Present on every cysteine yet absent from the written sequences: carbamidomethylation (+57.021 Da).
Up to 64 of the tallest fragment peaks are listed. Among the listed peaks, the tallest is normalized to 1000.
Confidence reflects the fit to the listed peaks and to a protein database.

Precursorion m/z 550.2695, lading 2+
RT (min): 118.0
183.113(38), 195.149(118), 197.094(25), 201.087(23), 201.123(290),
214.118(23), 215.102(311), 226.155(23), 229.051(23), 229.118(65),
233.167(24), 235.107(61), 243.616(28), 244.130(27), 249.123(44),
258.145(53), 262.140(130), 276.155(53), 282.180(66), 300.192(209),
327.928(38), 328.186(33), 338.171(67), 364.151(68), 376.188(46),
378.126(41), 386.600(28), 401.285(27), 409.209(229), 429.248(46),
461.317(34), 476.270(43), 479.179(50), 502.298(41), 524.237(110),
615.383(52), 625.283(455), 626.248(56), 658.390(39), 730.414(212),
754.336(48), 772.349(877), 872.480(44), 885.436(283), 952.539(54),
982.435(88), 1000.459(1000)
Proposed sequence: VN[+0.9840]LFTDFDK
Conf.: 99%
Chemical formula: C51H74N10O17
Error: +1.0 ppm
Share of listed intensity explained: 75%
Bonds covered: 7 of 8
From protein: Eukaryotic translation initiation factor 3 subunit B (EIF3B, P55884)
Order not shown by the fragments: D8-K9
Fragment assignments: 1000.459 = y8, 772.349 = y6, 625.283 = y5, 215.102 = b2, 201.123 = N[+0.9840]L-CO internal, 885.436 = y7, 409.209 = y3, 300.192 = a3, 262.140 = y2, 524.237 = y4, 364.151 = FTD internal, 229.118 = N[+0.9840]L internal, 479.179 = TDFD internal, 754.336 = y6-H2O, 376.188 = N[+0.9840]LF internal, 249.123 = FT internal, 328.186 = b3, 244.130 = y2-H2O, 197.094 = b2-H2O

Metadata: This one is from Homo sapiens. enzyme=trypsin. Fragmentation = HCD.